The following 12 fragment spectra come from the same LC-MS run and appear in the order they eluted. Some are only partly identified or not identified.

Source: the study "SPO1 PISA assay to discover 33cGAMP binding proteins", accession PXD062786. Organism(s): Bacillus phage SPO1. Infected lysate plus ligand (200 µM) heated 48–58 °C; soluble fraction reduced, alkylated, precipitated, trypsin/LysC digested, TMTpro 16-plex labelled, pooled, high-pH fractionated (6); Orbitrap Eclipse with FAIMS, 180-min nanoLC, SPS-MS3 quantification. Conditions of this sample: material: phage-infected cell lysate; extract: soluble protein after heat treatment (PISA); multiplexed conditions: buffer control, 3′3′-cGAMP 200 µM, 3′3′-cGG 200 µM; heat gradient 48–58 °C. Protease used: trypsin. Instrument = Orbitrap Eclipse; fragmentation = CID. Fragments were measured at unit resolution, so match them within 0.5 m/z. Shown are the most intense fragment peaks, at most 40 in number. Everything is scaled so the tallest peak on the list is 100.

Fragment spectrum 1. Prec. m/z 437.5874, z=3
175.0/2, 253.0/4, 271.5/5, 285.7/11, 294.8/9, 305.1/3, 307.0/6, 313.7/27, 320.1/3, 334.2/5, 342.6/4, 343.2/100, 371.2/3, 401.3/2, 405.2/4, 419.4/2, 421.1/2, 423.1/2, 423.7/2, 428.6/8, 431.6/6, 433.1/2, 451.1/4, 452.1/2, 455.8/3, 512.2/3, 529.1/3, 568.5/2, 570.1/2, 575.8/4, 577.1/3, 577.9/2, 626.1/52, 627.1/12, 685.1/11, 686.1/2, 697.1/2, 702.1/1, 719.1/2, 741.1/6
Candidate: (tmtpro)-QHDPQLLR
Estimated confidence: confident
Precursor error: -1.8 ppm
Matched intensity: 72%
Bonds covered: 5 of 7
Assigned peaks: 343.2 b3^2 | 626.1 y5 | 313.7 y5^2 | 627.1 y5 isotope | 285.7 b2^2 | 685.1 b3 | 741.1 y6 | 405.2 a1 | 455.8 b5^2 | 529.1 y4 | 371.2 y6^2 | 568.5 b7^2 | 686.1 b3 isotope

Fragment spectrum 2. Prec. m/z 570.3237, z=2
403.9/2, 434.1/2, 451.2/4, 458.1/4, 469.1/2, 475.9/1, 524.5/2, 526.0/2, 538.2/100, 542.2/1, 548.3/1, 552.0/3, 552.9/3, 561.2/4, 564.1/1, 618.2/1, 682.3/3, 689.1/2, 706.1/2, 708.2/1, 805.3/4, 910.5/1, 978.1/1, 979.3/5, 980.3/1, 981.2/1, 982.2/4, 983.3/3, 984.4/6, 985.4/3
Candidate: (tmtpro)-M(ox)TELGIR
Estimated confidence: fairly confident
Precursor error: -1.1 ppm
Matched intensity: 6%
Bonds covered: 1 of 6
Assigned peaks: 561.2 precursor-18^2 | 458.1 y4 | 682.3 b3

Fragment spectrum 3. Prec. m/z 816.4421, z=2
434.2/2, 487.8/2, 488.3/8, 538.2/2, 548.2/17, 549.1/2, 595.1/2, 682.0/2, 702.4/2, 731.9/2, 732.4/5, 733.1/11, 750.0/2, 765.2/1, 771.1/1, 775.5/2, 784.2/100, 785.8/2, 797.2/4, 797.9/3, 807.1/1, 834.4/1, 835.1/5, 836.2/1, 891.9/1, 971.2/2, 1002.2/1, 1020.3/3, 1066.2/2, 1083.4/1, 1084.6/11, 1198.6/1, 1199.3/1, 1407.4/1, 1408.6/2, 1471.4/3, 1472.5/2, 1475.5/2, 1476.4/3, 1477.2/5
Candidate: (tmtpro)-EM(ox)TDSSLPK(tmtpro)
Estimated confidence: confident
Precursor error: -2.2 ppm
Matched intensity: 19%
Bonds covered: 3 of 8
Assigned peaks: 548.2 y2 | 1084.6 b7 | 835.1 y5 | 797.2 b4 | 549.1 y2 isotope | 971.2 b6 | 836.2 y5 isotope

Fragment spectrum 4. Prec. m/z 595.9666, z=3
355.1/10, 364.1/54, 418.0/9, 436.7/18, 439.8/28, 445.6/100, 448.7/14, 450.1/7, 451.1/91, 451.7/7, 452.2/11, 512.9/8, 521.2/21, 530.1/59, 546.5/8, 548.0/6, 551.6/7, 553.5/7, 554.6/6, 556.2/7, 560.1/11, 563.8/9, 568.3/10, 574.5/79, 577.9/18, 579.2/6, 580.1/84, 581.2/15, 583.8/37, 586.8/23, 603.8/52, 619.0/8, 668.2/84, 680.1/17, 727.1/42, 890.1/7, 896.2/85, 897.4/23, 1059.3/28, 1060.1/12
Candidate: (tmtpro)-IDM(ox)SEYM(ox)EK(tmtpro)
Estimated confidence: leaning
Other contenders: (tmtpro)-LDM(ox)SEYM(ox)EK(tmtpro) - doubtful
The I/L forms fit the peaks equally well.
Assigned peaks, assuming the first: 445.6 y4^2 | 451.1 y1 | 896.2 b5 | 668.2 b8^2 | 580.1 y2 | 530.1 b6^2 | 364.1 y3^2 | 603.8 b7^2 | 727.1 y3 | 1059.3 b6 | 439.8 b5-18^2 | 897.4 b5 isotope | 521.2 b6-18^2 | 436.7 y4-18^2 | 680.1 b3 | 581.2 y2 isotope | 448.7 b5^2 | 1060.1 b6 isotope | 418.0 b1 | 553.5 y6^2

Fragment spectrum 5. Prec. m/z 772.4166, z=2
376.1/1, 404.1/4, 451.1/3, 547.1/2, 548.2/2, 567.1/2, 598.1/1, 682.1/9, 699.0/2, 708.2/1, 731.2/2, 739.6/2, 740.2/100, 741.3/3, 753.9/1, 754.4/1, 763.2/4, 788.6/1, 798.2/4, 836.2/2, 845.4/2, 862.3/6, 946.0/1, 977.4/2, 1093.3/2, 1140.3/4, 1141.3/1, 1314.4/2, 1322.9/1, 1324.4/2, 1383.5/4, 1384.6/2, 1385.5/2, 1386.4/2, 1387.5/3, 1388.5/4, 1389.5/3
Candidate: (tmtpro)-VYDYTM(ox)K(tmtpro)
Estimated confidence: confident
Precursor error: -4.1 ppm
Matched intensity: 19%
Bonds covered: 5 of 6
Assigned peaks: 682.1 b3 | 862.3 y4 | 763.2 precursor-18^2 | 404.1 b1 | 1140.3 y6 | 451.1 y1 | 699.0 y3 | 1093.3 b6 | 567.1 b2 | 1141.3 y6 isotope

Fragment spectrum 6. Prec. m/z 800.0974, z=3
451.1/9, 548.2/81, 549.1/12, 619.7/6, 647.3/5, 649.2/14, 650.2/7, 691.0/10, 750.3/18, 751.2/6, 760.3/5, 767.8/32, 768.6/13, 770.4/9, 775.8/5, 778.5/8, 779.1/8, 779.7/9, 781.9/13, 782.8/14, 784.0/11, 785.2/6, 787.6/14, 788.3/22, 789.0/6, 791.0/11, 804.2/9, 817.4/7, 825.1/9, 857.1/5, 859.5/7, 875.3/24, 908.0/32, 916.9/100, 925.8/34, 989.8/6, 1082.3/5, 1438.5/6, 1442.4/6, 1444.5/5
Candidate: (tmtpro)-TGIDLPQESAGM(ox)QTTPK(tmtpro)
Estimated confidence: fairly confident
Precursor error: -0.1 ppm
Matched intensity: 54%
Bonds covered: 6 of 16
Assigned peaks: 916.9 b15-18^2 | 548.2 y2 | 925.8 b15^2 | 875.3 b14^2 | 750.3 y4 | 649.2 y3 | 549.1 y2 isotope | 451.1 y1 | 825.1 b13^2 | 804.2 b5 | 650.2 y3 isotope | 751.2 y4 isotope | 1082.3 y7

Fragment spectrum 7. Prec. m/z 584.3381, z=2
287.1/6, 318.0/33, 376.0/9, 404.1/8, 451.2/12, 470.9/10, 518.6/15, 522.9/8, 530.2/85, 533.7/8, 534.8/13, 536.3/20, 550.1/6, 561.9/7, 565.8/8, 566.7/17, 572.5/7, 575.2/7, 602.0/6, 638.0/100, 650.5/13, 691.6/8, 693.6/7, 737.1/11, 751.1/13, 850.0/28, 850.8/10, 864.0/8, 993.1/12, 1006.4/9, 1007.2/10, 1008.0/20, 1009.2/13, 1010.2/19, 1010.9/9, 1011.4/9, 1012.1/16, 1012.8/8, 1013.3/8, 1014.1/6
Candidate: (tmtpro)-AFDILER
Estimated confidence: fairly confident
Other contenders: (tmtpro)-AFDLLER - doubtful
The I/L forms fit the peaks equally well.
Precursor error: -0.3 ppm
Matched intensity: 37%
Bonds covered: 4 of 6
From protein: DNA ligase (32.95, B6V2K8)
Protein positions: 11-17
Organism: Bacillus phage
Assigned peaks, assuming the first: 638.0 b3 | 530.2 y4 | 751.1 b4 | 376.0 b1 | 522.9 b2 | 575.2 precursor-18^2 | 287.1 y2-17

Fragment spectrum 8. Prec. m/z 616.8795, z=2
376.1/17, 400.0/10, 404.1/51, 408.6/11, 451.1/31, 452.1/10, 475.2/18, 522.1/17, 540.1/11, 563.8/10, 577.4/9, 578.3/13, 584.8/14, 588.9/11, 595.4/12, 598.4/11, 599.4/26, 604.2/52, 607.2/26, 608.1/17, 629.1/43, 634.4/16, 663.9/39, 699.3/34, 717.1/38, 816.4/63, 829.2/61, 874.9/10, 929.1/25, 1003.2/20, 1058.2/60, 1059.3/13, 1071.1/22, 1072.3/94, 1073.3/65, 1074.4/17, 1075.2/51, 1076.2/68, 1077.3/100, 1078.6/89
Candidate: (tmtpro)-VAELVLER
Estimated confidence: confident
Precursor error: -1.3 ppm
Matched intensity: 33%
Bonds covered: 6 of 7
Assigned peaks: 816.4 b5 | 829.2 y7 | 1058.2 b7 | 604.2 b3 | 404.1 b1 | 629.1 y5 | 717.1 b4 | 475.2 b2 | 376.1 a1 | 1059.3 b7 isotope | 400.0 y3-17

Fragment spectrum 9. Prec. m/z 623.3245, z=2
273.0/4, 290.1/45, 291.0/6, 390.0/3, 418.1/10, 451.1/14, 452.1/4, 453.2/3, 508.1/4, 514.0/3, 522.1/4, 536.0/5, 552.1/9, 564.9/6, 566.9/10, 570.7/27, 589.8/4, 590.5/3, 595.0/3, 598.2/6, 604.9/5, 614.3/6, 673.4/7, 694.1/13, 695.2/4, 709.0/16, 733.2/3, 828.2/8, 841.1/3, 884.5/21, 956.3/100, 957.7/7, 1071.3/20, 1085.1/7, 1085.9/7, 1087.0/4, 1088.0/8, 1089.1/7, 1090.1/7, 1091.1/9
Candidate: (tmtpro)-IFEFDDR
Estimated confidence: confident
Precursor error: -1.4 ppm
Matched intensity: 51%
Bonds covered: 4 of 6
Assigned peaks: 956.3 b5 | 290.1 y2 | 1071.3 b6 | 694.1 b3 | 418.1 b1 | 552.1 y4 | 828.2 y6 | 614.3 precursor-18^2 | 695.2 b3 isotope | 273.0 y2-17 | 390.0 a1

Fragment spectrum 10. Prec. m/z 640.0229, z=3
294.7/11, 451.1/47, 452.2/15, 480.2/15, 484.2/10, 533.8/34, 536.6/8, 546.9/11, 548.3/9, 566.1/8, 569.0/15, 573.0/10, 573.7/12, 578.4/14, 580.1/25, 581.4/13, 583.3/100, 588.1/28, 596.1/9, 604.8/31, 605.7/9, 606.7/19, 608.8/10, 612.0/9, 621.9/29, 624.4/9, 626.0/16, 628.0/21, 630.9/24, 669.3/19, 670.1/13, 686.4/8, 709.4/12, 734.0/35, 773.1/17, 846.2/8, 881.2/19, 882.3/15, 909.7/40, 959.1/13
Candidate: (tmtpro)-ELPEWIEEHK(tmtpro)
Estimated confidence: confident
Precursor error: -1.3 ppm
Matched intensity: 30%
Bonds covered: 5 of 9
Assigned peaks: 451.1 y1 | 734.0 b9^2 | 588.1 y2 | 773.1 b4 | 626.0 b3-18 | 480.2 y5^2 or b5^2 | 452.2 y1 isotope | 959.1 b5 or y5 | 546.9 b2 | 573.0 y6^2 | 536.6 b6^2 | 686.4 y8^2 | 846.2 y4

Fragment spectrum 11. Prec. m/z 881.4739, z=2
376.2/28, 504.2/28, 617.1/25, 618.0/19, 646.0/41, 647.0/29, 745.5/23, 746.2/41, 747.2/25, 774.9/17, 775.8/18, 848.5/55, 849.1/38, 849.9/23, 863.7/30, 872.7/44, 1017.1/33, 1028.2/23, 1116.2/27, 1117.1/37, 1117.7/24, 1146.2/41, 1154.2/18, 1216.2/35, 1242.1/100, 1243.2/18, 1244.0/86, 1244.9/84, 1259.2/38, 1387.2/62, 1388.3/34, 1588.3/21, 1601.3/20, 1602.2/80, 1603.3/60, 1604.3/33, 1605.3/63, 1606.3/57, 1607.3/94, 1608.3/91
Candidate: (tmtpro)-AGAIEQLEVWGER
Estimated confidence: fairly confident
Precursor error: -2.8 ppm
Matched intensity: 16%
Bonds covered: 5 of 12
Assigned peaks: 872.7 precursor-18^2 | 646.0 y5 | 746.2 b5 | 376.2 b1 | 504.2 b3 | 1116.2 b8 | 747.2 b5 isotope | 617.1 b4

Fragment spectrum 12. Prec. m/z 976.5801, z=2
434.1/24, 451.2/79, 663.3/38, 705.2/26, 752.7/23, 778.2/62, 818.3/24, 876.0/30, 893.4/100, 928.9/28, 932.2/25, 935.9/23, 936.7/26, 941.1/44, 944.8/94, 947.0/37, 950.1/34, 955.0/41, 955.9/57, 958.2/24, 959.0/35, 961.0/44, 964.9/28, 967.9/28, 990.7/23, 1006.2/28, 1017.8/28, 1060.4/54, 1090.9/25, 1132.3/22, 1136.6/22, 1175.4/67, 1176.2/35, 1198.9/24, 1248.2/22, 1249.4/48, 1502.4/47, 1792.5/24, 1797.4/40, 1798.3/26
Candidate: (tmtpro)-EATVLELNDLVK(tmtpro)
Estimated confidence: confident
Precursor error: -1.6 ppm
Matched intensity: 20%
Bonds covered: 7 of 11
Assigned peaks: 451.2 y1 | 778.2 y4 | 1060.4 b7 | 663.3 y3 | 705.2 b4 | 434.1 b1 | 818.3 b5